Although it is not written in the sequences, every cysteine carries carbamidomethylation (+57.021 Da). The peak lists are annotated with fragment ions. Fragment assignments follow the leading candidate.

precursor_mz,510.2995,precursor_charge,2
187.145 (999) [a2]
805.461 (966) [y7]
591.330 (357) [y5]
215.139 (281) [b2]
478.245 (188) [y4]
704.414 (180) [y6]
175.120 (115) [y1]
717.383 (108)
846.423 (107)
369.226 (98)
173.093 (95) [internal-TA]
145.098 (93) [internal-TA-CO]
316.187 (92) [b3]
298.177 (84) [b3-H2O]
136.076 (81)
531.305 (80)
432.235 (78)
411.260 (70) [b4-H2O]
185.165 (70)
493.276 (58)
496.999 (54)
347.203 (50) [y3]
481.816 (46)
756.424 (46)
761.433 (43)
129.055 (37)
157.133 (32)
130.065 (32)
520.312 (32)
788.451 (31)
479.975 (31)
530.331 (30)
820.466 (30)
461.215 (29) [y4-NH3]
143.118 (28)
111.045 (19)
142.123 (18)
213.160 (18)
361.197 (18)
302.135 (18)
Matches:
#1 TITLLMTAR (firm, 99%)
Modifications: none | Monoisotopic mass: 1018.5845 Da | Error: -0.1 ppm | Intensity explained: 74% | Bonds covered: 6 of 8 | Species: Homo sapiens

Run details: The sample derives from Homo sapiens. The technique used to fragment the peptides was HCD.